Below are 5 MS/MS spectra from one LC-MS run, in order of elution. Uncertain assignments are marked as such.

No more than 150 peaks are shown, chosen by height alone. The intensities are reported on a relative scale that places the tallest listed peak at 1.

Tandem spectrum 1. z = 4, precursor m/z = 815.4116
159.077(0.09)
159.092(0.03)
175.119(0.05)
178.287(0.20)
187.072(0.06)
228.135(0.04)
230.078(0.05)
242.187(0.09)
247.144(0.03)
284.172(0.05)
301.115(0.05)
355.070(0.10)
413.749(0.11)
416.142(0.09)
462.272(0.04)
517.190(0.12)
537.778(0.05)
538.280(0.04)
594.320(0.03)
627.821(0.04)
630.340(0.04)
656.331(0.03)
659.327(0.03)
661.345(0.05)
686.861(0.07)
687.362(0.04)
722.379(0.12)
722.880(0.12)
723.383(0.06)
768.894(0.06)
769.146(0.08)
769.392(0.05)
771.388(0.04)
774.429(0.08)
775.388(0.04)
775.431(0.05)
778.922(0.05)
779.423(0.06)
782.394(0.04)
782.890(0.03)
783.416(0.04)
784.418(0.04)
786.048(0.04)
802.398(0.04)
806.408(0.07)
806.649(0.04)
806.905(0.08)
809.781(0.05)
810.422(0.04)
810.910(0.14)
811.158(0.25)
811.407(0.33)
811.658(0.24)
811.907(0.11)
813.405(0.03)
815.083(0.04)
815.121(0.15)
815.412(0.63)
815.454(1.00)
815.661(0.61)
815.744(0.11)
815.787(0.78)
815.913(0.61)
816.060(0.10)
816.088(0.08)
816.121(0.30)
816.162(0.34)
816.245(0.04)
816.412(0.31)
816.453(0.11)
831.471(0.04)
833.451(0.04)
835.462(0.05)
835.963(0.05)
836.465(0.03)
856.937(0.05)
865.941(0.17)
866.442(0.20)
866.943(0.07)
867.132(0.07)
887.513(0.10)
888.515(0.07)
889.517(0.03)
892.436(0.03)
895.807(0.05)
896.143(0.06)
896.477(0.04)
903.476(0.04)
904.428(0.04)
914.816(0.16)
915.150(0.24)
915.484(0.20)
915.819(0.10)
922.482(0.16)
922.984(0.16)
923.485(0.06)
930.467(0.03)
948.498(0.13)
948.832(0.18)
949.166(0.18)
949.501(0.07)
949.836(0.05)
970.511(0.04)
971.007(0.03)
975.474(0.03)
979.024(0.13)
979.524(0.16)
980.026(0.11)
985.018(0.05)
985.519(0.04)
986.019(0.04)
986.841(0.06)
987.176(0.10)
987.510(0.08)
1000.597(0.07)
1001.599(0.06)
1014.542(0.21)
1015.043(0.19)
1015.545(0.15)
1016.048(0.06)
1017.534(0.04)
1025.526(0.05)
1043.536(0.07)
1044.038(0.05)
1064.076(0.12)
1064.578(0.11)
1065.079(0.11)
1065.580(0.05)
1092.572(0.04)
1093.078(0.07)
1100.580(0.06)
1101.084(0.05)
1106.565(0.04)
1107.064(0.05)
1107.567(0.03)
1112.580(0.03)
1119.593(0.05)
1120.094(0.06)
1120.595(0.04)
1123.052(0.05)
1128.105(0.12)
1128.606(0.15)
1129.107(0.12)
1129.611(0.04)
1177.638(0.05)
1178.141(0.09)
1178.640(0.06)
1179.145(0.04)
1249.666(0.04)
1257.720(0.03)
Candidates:
- DANDTGSTE(+14.02)VQVALLTAQINHLQGHFAEHK (35%)
- anything else (65%)
Precursor neutral mass: 3257.617 Da
Assignments:
- 159.077: a2
- 187.072: b2
- 284.172: y2
- 301.115: b3
- 416.142: b4
- 517.190: b5
- 659.327: y11²⁺
- 768.894: y28⁴⁺
- 769.146: y28⁴⁺ 13C
- 769.392: y28⁴⁺ 13C2
- 771.388: y13-NH3²⁺
- 806.408: y14-H2O²⁺
- 806.905: y14-NH3²⁺
- 810.910: precursor-H2O⁴⁺
- 811.158: precursor-NH3⁴⁺
- 811.407: precursor-NH3⁴⁺ 13C
- 811.658: precursor-NH3⁴⁺ 13C2
- 811.907: precursor-NH3⁴⁺ 13C3
- 815.412: precursor⁴⁺
- 815.661: precursor⁴⁺ 13C
- 815.913: precursor⁴⁺ 13C2
- 856.937: y15-H2O²⁺
- 865.941: y15²⁺
- 866.442: y15²⁺ 13C
- 866.943: y15²⁺ 13C2
- 895.807: y24³⁺
- 896.143: y24³⁺ 13C
- 896.477: y24³⁺ 13C2
- 914.816: y25³⁺
- 915.150: y25³⁺ 13C
- 915.484: y25³⁺ 13C2
- 915.819: y25³⁺ 13C3
- 922.482: y16²⁺
- 922.984: y16²⁺ 13C
- 923.485: y16²⁺ 13C2
- 948.498: y26³⁺
- 948.832: y26³⁺ 13C
- 949.166: y26³⁺ 13C2
- 949.501: y26³⁺ 13C3
- 970.511: y17-NH3²⁺
- 971.007: y17-NH3²⁺ 13C
- 979.024: y17²⁺
- 979.524: y17²⁺ 13C
- 980.026: y17²⁺ 13C2
- 986.841: y27³⁺
- 987.176: y27³⁺ 13C
- 987.510: y27³⁺ 13C2
- 1014.542: y18²⁺
- 1015.043: y18²⁺ 13C
- 1015.545: y18²⁺ 13C2
- 1016.048: y18²⁺ 13C3
- 1064.076: y19²⁺
- 1064.578: y19²⁺ 13C
- 1065.079: y19²⁺ 13C2
- 1065.580: y19²⁺ 13C3
- 1119.593: y20-NH3²⁺
- 1120.094: y20-NH3²⁺ 13C
- 1120.595: y20-NH3²⁺ 13C2
- 1128.105: y20²⁺
- 1128.606: y20²⁺ 13C
- 1129.107: y20²⁺ 13C2
- 1129.611: y20²⁺ 13C3
- 1177.638: y21²⁺
- 1178.141: y21²⁺ 13C
- 1178.640: y21²⁺ 13C2
- 1179.145: y21²⁺ 13C3

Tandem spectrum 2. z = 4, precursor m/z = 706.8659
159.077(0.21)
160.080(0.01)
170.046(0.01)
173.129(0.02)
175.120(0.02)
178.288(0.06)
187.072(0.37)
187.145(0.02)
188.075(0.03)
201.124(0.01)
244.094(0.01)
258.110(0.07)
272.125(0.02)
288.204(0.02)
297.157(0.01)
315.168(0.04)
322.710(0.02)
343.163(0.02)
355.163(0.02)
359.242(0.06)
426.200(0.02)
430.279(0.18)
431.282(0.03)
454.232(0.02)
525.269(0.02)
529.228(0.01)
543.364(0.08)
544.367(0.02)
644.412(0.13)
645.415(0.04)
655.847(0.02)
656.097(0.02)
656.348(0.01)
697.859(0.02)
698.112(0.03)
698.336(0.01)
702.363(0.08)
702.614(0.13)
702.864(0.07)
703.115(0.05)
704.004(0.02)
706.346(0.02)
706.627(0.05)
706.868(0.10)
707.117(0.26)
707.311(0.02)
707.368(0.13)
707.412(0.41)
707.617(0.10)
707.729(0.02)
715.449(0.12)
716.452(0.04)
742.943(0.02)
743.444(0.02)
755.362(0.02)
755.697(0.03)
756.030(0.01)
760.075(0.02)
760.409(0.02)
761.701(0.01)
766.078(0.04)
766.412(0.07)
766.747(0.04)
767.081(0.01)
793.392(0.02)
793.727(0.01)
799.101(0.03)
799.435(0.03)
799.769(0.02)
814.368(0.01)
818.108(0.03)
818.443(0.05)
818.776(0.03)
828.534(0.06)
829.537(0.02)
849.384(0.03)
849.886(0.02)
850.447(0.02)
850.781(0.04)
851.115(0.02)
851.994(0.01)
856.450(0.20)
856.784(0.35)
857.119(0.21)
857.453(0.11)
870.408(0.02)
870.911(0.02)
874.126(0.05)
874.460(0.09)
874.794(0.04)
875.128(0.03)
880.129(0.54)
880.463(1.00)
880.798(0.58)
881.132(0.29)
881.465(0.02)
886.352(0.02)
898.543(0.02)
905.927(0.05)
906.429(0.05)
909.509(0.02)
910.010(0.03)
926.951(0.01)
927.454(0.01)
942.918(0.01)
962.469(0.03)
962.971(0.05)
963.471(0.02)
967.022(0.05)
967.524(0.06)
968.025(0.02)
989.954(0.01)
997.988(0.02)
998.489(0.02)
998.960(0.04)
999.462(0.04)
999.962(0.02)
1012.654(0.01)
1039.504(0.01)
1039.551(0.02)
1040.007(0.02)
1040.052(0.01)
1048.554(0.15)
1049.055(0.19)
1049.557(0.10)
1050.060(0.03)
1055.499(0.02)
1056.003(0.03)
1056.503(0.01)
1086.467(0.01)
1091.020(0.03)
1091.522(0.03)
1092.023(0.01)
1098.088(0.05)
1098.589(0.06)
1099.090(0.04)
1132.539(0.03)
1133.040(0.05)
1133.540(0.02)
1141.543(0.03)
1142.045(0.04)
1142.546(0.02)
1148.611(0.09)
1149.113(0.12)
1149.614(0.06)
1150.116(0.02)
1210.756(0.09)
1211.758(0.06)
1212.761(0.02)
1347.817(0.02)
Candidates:
- GEAN(+0.98)GVTVYDDFAHHPTAILATLAALR (95%)
Modified residues: deamidation on N4
Mass error: +5.4 ppm
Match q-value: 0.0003
Precursor neutral mass: 2823.434 Da
Assignments:
- 159.077: a2
- 160.080: a2 13C
- 173.129: VT-CO internal
- 175.120: y1
- 187.072: b2
- 188.075: b2 13C
- 201.124: VT internal
- 244.094: AN(+0.98)G internal
- 258.110: b3
- 272.125: N(+0.98)GV internal
- 288.204: y2
- 322.710: y6²⁺
- 343.163: AN(+0.98)GV internal
- 359.242: y3
- 430.279: y4
- 431.282: y4 13C
- 529.228: b6
- 543.364: y5
- 544.367: y5 13C
- 644.412: y6
- 645.415: y6 13C
- 702.363: precursor-H2O⁴⁺
- 702.614: precursor-NH3⁴⁺
- 702.864: precursor-NH3⁴⁺ 13C
- 703.115: precursor-NH3⁴⁺ 13C2
- 704.004: b20³⁺
- 706.868: precursor⁴⁺
- 707.117: precursor⁴⁺ 13C
- 707.368: precursor⁴⁺ 13C2
- 707.617: precursor⁴⁺ 13C3
- 715.449: y7
- 716.452: y7 13C
- 742.943: y14²⁺
- 743.444: y14²⁺ 13C
- 766.078: y21³⁺
- 766.412: y21³⁺ 13C
- 766.747: y21³⁺ 13C2
- 767.081: y21³⁺ 13C3
- 799.101: y22³⁺
- 799.435: y22³⁺ 13C
- 799.769: y22³⁺ 13C2
- 818.108: y23³⁺
- 818.443: y23³⁺ 13C
- 818.776: y23³⁺ 13C2
- 828.534: y8
- 829.537: y8 13C
- 851.994: y16²⁺
- 856.450: y24³⁺
- 856.784: y24³⁺ 13C
- 857.119: y24³⁺ 13C2
- 857.453: y24³⁺ 13C3
- 880.129: y25³⁺
- 880.463: y25³⁺ 13C
- 880.798: y25³⁺ 13C2
- 881.132: y25³⁺ 13C3
- 909.509: y17²⁺
- 910.010: y17²⁺ 13C
- 967.022: y18²⁺
- 967.524: y18²⁺ 13C
- 968.025: y18²⁺ 13C2
- 989.954: b19-H2O²⁺
- 998.960: b19²⁺
- 999.462: b19²⁺ 13C
- 999.962: b19²⁺ 13C2
- 1012.654: y10
- 1039.551: y19-H2O²⁺
- 1040.052: y19-H2O²⁺ 13C
- 1048.554: y19²⁺
- 1049.055: y19²⁺ 13C
- 1049.557: y19²⁺ 13C2
- 1050.060: y19²⁺ 13C3
- 1055.499: b20²⁺
- 1056.003: b20²⁺ 13C
- 1056.503: b20²⁺ 13C2
- 1091.020: b21²⁺
- 1091.522: b21²⁺ 13C
- 1092.023: b21²⁺ 13C2
- 1098.088: y20²⁺
- 1098.589: y20²⁺ 13C
- 1099.090: y20²⁺ 13C2
- 1132.539: b22-H2O²⁺
- 1133.040: b22-NH3²⁺
- 1133.540: b22-NH3²⁺ 13C
- 1141.543: b22²⁺
- 1142.045: b22²⁺ 13C
- 1142.546: b22²⁺ 13C2
- 1148.611: y21²⁺
- 1149.113: y21²⁺ 13C
- 1149.614: y21²⁺ 13C2
- 1150.116: y21²⁺ 13C3
- 1210.756: y12
- 1211.758: y12 13C
- 1212.761: y12 13C2
- 1347.817: y13

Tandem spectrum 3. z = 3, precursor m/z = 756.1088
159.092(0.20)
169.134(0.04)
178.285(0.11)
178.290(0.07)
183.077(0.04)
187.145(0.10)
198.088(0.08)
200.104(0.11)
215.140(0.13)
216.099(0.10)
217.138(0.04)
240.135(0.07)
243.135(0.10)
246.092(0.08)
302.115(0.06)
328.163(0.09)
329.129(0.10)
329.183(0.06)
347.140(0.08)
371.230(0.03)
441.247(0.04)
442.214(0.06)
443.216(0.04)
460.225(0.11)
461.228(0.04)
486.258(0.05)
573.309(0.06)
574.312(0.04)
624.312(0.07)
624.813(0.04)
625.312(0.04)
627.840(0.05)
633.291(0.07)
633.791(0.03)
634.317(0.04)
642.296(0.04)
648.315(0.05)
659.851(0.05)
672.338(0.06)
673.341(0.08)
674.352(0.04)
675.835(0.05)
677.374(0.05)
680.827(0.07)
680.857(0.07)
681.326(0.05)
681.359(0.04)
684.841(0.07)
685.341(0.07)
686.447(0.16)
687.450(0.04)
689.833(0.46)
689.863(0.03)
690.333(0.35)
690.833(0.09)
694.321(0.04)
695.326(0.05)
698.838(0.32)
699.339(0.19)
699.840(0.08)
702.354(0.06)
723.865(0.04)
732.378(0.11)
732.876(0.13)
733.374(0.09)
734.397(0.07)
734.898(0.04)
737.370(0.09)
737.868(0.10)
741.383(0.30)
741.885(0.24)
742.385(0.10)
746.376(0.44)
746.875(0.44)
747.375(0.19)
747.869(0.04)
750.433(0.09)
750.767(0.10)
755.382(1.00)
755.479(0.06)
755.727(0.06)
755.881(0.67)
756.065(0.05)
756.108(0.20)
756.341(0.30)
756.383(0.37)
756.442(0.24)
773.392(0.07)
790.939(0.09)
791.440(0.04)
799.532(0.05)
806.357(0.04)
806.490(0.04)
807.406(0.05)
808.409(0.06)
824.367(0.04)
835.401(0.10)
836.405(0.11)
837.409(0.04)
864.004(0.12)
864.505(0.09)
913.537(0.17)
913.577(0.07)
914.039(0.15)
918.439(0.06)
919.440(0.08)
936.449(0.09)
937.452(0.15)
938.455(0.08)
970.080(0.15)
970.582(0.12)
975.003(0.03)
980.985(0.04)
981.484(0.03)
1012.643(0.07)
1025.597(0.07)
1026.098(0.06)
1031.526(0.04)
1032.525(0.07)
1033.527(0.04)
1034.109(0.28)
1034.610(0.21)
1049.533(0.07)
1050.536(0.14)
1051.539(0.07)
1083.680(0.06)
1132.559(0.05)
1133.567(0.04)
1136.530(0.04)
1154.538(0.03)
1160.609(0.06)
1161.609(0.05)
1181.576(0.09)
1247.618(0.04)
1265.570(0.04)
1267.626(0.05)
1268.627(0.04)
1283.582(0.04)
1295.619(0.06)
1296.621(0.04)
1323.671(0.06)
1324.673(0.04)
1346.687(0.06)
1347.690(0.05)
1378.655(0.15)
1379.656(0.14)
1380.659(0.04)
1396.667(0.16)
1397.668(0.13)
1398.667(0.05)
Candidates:
- AQQIVDATDKLAVNIGLE(+14.02)ILK (85%)
- anything else (15%)
Modified residues: methylation on E18
Mass error: +4.5 ppm
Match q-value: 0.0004
Precursor neutral mass: 2265.305 Da
Assignments:
- 183.077: b2-NH3
- 187.145: y3²⁺
- 200.104: b2
- 328.163: b3
- 441.247: b4
- 627.840: b12²⁺
- 677.374: b13²⁺
- 686.447: y6
- 687.450: y6 13C
- 734.397: b14²⁺
- 734.898: b14²⁺ 13C
- 750.433: precursor-NH3³⁺
- 750.767: precursor-NH3³⁺ 13C
- 756.108: precursor³⁺
- 756.442: precursor³⁺ 13C
- 790.939: b15²⁺
- 791.440: b15²⁺ 13C
- 799.532: y7
- 806.490: y15²⁺
- 864.004: y16²⁺
- 864.505: y16²⁺ 13C
- 913.537: y17²⁺
- 913.577: y8
- 914.039: y17²⁺ 13C
- 970.080: y18²⁺
- 970.582: y18²⁺ 13C
- 1012.643: y9
- 1025.597: y19-NH3²⁺
- 1026.098: y19-NH3²⁺ 13C
- 1034.109: y19²⁺
- 1034.610: y19²⁺ 13C
- 1083.680: y10

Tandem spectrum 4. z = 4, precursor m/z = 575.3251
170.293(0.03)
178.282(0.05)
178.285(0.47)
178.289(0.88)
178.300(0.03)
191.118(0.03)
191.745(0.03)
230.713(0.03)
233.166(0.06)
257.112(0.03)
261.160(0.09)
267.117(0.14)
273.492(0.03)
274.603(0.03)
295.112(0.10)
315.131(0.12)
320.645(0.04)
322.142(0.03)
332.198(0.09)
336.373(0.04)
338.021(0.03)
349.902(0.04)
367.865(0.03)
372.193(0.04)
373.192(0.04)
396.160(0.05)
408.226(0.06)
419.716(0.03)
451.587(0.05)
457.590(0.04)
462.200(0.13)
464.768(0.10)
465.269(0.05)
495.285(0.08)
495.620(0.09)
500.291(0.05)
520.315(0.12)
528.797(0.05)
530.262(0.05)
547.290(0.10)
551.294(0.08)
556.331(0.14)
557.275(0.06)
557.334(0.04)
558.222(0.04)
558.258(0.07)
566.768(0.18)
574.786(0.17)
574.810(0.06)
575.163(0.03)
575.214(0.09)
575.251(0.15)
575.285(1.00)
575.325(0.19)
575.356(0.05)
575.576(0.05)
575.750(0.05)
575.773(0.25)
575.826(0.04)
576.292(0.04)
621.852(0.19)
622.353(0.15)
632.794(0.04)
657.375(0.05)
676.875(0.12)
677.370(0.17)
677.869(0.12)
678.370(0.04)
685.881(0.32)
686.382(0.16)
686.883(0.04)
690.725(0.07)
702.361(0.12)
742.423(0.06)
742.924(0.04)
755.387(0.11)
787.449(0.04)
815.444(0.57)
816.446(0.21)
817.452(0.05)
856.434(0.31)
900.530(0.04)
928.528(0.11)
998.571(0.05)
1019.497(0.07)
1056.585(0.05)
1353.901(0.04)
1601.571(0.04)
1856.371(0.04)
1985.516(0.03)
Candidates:
- DLRPYGLIQMLDLLHPIYK (99%)
Modified residues: none
Mass error: +4.6 ppm
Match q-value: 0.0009
Precursor neutral mass: 2297.271 Da
Assignments:
- 373.192: IQM internal
- 408.226: b7²⁺
- 457.590: y11³⁺
- 464.768: b8²⁺
- 465.269: b8²⁺ 13C
- 495.285: y12³⁺
- 495.620: y12³⁺ 13C
- 520.315: y4
- 528.797: b9²⁺
- 556.331: y9²⁺
- 575.325: precursor⁴⁺
- 575.576: precursor⁴⁺ 13C
- 575.826: precursor⁴⁺ 13C2
- 621.852: y10²⁺
- 622.353: y10²⁺ 13C
- 657.375: y5
- 676.875: y11-H2O²⁺
- 677.370: y11-NH3²⁺
- 677.869: y11-NH3²⁺ 13C
- 678.370: y11-NH3²⁺ 13C2
- 685.881: y11²⁺
- 686.382: y11²⁺ 13C
- 686.883: y11²⁺ 13C2
- 690.725: y17³⁺
- 702.361: b6
- 742.423: y12²⁺
- 742.924: y12²⁺ 13C
- 787.449: a7
- 815.444: b7
- 816.446: b7 13C
- 817.452: b7 13C2
- 900.530: a8
- 928.528: b8
- 998.571: y8
- 1056.585: b9

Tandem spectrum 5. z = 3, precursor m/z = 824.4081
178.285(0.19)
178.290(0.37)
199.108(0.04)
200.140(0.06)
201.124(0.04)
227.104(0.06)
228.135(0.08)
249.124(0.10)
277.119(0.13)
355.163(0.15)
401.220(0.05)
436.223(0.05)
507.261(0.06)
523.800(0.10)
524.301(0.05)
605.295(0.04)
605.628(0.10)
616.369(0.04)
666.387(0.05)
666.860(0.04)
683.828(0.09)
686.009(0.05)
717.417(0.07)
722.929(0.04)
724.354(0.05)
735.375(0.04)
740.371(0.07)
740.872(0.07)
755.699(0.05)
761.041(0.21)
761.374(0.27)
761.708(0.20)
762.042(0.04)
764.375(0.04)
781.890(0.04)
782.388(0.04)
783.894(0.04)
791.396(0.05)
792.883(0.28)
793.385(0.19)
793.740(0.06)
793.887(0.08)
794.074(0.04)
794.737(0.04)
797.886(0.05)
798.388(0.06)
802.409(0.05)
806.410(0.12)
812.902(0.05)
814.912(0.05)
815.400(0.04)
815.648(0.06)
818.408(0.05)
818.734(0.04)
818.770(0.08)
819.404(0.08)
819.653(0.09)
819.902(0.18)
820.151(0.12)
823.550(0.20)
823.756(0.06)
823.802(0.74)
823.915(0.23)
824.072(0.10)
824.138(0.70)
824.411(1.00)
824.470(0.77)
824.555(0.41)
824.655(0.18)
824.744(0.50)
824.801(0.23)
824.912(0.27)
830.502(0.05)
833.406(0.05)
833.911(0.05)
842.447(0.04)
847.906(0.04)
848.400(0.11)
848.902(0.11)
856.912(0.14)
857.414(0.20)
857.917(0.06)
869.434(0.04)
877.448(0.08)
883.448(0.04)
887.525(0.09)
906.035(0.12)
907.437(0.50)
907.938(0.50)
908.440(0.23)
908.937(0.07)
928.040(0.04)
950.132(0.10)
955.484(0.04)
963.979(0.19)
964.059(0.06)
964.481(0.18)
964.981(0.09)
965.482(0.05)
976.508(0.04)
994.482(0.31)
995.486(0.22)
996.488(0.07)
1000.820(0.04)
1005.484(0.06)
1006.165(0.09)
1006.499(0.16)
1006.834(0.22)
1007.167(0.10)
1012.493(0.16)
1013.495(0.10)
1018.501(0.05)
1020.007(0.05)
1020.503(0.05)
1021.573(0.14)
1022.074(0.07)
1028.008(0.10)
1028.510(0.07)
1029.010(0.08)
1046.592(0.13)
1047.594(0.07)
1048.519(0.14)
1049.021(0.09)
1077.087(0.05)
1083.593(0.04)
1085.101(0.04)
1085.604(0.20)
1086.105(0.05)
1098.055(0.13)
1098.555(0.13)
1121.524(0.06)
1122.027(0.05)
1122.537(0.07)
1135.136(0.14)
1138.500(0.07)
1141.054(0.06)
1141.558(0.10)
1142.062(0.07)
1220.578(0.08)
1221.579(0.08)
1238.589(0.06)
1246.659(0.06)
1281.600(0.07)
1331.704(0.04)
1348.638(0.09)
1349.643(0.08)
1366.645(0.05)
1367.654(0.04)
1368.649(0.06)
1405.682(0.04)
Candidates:
- FEVGEGIEKVE(+14.02)TDFAAEVAAMSK (15%)
- FEVGEGIE(+14.02)KVETDFAAEVAAMSK (15%)
- FEVGEGIEKVETD(+14.02)FAAEVAAMSK (5%)
- anything else (65%)
Precursor neutral mass: 2470.202 Da
Assignments for the first candidate:
- 249.124: a2
- 277.119: b2
- 436.223: y4
- 507.261: y5
- 724.354: b13²⁺
- 735.375: y7
- 797.886: b14²⁺
- 798.388: b14²⁺ 13C
- 806.410: y8
- 818.408: precursor-H2O³⁺
- 824.411: precursor³⁺
- 833.406: b15²⁺
- 833.911: b15²⁺ 13C
- 877.448: y9
- 955.484: y18²⁺
- 1018.501: b19²⁺
- 1020.007: y19²⁺
- 1020.503: y19²⁺ 13C
- 1048.519: y20²⁺
- 1049.021: y20²⁺ 13C
- 1098.055: y21²⁺
- 1098.555: y21²⁺ 13C
- 1121.524: y11-H2O

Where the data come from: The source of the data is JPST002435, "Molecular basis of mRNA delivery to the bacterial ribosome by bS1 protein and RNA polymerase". Species: Escherichia coli. The study examines how the 30S ribosomal subunit is recruited to mRNAs by ribosomal protein bS1 and RNA polymerase, combining cryo-EM, single-molecule fluorescence and whole-cell cross-linking mass spectrometry. These runs are peptide size-exclusion fractions of one cross-linked E. coli sample enriched by RNA polymerase (RpoB) pull-down, each injected once or twice. Cleavage enzyme: trypsin. The peptide ions were fragmented by HCD; the mass spectrometer was Orbitrap Fusion Lumos.